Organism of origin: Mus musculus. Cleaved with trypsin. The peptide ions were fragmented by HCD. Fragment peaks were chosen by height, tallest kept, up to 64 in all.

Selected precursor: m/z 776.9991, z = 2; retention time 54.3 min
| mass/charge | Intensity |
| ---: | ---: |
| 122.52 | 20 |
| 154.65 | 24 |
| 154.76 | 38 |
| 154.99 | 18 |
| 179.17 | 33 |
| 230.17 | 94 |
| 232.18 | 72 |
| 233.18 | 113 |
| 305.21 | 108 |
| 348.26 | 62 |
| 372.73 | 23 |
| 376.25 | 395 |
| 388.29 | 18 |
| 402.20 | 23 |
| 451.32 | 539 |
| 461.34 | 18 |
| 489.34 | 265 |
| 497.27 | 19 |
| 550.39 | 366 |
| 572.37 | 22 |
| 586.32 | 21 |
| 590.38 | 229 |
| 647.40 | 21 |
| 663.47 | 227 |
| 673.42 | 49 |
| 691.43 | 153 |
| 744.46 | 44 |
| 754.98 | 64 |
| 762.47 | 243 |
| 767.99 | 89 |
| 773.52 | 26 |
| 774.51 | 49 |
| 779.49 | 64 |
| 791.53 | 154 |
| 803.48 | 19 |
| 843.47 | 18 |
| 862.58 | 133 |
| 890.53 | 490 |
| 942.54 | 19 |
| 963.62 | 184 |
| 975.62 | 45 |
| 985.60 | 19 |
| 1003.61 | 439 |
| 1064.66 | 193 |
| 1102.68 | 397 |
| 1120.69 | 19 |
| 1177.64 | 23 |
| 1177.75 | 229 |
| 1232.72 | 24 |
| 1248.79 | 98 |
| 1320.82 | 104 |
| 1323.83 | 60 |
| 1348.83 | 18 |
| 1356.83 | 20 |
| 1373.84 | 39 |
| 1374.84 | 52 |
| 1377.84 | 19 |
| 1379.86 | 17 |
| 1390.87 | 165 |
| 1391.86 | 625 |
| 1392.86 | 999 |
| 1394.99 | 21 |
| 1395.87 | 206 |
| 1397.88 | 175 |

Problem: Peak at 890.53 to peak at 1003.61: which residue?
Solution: Subtraction gives 113.08, which matches the residue mass of leucine or isoleucine (L/I) (113.08).

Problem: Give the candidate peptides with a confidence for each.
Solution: (tmtpro)-ALTTAQIVK(tmtpro)
Match confidence: secure, 99%

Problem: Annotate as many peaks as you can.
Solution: 305.21 = tag ion, 348.26 = a1+, 376.25 = b1+, 402.20 = internal-TTAQ, 451.32 = y1+, 461.34 = a2+, 489.34 = b2+, 550.39 = y2+, 572.37 = b3-H2O+, 590.38 = b3+, 663.47 = y3+, 673.42 = b4-H2O+, 691.43 = b4+, 744.46 = b5-H2O+, 762.47 = b5+, 767.99 = prec-H2O++, 773.52 = y4-H2O+, 774.51 = y4-NH3+, 791.53 = y4+, 862.58 = y5+, 890.53 = b6+, 963.62 = y6+, 975.62 = a7+, 985.60 = b7-H2O+, 1003.61 = b7+, 1064.66 = y7+, 1102.68 = b8+, 1177.75 = y8+

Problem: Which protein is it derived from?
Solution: Unconventional myosin-Va (Myo5a, Q99104), residues 1771 to 1779.

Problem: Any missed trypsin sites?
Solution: No, none.

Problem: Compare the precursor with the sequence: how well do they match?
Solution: The deviation from the calculated m/z of 776.9995 is -0.6 ppm.